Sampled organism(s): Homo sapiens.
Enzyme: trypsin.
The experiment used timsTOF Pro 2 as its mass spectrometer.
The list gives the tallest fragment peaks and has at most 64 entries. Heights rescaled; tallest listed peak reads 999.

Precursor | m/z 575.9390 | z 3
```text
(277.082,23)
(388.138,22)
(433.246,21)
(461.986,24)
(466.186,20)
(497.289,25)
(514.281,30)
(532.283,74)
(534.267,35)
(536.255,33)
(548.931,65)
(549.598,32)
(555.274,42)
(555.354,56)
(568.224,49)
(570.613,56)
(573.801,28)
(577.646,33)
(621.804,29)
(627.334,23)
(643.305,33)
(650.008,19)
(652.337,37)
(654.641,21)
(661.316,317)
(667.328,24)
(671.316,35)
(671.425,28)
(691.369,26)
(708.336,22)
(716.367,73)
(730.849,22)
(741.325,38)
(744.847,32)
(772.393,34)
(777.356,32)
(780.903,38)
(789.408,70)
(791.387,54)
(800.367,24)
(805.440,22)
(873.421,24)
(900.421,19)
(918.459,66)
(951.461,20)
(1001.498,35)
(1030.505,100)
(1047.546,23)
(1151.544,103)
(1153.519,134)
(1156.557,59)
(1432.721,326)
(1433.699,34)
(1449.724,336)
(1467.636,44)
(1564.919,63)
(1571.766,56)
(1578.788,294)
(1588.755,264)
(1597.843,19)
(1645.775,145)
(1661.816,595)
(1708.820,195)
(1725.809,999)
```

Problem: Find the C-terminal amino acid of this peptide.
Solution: R, arginine.

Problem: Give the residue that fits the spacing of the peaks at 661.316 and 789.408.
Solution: The gap equals 128.092 and corresponds to lysine (K), which has a residue mass of 128.095.

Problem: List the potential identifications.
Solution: {"M[Oxidation]EQFQKEKEELDR": "confident"}

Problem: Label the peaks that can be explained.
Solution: b2 at 277.082, y4 at 532.283, y5-H2O at 643.305, y10-H2O²⁺ at 652.337, y5 at 661.316, y11-H2O²⁺ at 716.367, y6-NH3 at 772.393, y6 at 789.408, y7 at 918.459, y11-NH3 at 1432.721, y11 at 1449.724, y12 at 1578.788, p at 1725.809

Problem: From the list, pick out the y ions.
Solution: y4, y5, y6, y7, y11 and y12.

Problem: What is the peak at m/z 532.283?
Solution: That peak, m/z 532.283, is y4: the last 4 residues (ELDR), charge 1+.

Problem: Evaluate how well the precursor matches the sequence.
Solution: The m/z should be 575.9419 in theory, so the error is -5.1 ppm.

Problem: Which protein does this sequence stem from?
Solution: Hsp90 co-chaperone Cdc37 (CDC37, Q16543), residues 40 to 52.